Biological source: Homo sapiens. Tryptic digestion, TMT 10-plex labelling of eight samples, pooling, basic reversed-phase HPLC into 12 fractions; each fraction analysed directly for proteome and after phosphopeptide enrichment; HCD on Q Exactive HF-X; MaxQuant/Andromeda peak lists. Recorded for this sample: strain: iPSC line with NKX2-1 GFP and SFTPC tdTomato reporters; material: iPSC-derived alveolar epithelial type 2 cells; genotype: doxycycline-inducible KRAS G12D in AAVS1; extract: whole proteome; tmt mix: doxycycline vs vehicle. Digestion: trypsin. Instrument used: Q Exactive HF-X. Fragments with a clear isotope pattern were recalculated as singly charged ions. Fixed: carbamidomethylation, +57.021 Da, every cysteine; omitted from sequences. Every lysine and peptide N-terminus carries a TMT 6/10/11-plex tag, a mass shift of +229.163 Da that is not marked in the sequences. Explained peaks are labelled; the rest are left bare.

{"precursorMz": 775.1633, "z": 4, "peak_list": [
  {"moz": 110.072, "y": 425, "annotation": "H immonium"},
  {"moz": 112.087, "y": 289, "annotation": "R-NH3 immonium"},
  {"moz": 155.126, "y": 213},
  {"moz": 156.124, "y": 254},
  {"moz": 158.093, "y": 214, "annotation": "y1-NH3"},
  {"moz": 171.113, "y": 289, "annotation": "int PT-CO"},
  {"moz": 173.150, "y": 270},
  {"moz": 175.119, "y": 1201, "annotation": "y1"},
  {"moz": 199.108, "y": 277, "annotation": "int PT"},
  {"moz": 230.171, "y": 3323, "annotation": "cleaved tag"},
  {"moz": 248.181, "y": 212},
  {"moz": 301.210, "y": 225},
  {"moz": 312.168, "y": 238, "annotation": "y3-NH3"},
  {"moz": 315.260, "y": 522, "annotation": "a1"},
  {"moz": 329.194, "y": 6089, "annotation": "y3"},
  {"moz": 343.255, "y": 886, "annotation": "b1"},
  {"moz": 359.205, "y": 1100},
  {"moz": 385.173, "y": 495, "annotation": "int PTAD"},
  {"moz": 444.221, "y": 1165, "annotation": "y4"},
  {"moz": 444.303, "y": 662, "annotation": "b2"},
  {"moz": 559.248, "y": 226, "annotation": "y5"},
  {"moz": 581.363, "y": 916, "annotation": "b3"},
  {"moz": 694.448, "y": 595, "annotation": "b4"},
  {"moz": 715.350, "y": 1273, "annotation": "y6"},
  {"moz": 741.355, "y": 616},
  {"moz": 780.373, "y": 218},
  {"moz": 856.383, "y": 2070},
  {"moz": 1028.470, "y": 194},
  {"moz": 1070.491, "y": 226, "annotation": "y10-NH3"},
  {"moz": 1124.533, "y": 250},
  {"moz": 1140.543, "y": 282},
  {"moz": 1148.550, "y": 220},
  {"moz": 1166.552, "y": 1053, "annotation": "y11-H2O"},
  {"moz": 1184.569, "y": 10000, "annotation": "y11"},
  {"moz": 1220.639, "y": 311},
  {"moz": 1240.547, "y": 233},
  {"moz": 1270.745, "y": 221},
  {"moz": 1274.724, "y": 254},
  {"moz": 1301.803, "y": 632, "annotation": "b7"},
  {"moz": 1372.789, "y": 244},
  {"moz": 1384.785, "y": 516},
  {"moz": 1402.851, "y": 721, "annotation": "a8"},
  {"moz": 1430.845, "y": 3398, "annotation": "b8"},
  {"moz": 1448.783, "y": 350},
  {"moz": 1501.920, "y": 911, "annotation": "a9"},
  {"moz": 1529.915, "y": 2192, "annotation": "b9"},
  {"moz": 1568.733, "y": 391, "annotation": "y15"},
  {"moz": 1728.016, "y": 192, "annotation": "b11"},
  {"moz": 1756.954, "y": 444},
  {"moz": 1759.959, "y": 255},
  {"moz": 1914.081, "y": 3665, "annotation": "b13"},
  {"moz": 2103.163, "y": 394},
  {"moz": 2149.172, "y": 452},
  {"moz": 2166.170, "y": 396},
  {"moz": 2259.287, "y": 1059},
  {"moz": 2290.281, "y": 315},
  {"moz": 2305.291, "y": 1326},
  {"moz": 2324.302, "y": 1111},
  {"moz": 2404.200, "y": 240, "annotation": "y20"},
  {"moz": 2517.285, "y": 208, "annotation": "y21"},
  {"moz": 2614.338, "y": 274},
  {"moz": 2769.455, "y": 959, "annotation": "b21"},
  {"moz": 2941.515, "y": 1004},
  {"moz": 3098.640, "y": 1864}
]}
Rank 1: LTHLSYKEVPTADPTGVDRDDGPR (99%)
Modifications: only the fixed ones
Chemical formula: C129[13C]8H219N35[15N]2O44
Precursor mass error: -0.2 ppm
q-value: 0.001
From protein: Protein LRATD2 (LRATD2, Q96KN1)
Location: 8-31
Organism: Homo sapiens
Residues the ladder does not order: S5-K7, P10-T11, A12-D13, P14-D18, G22-P23